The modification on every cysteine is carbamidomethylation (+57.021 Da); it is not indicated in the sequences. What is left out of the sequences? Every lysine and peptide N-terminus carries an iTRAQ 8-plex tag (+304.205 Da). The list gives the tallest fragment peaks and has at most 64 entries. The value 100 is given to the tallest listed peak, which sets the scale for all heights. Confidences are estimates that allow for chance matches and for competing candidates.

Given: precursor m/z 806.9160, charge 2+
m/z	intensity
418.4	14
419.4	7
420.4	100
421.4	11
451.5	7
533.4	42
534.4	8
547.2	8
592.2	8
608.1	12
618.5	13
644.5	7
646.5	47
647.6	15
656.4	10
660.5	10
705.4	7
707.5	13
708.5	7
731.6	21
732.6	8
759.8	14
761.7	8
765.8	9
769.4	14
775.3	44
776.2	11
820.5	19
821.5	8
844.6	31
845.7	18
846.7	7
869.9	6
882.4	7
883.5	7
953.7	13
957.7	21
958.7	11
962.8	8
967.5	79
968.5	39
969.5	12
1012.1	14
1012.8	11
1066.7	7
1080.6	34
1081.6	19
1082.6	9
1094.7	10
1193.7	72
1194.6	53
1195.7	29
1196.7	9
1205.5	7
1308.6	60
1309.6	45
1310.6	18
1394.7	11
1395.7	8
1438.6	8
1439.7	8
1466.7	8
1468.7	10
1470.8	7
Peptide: DLIFCLENER 99%
Calculated mass: 1611.8233 Da
Precursor error: -3.7 ppm
Matched intensity: 50%
Bond coverage: 7 of 9
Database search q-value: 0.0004
Observed mass: 1611.817 Da
Order taken from the database: N8-R10
Assigned peaks:
ion	m/z
y3	418.4
b1	420.4
b1 isotope	421.4
b2	533.4
b2 isotope	534.4
y4	547.2
a3	618.5
b3	646.5
b3 isotope	647.6
y5	660.5
y6	820.5
y6 isotope	821.5
b5	953.7
y7	967.5
y7 isotope	968.5
b6	1066.7
y8	1080.6
y8 isotope	1081.6
y9	1193.7
y9 isotope	1194.6

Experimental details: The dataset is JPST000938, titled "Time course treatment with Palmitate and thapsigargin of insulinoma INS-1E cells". Source organism: Rattus rattus. Sample conditions: material: INS-1E insulinoma cells; strain: INS-1E. Digestion: trypsin. Spectra were recorded on LTQ Orbitrap Velos using CID fragmentation. Fragment m/z values are accurate only to about 0.5.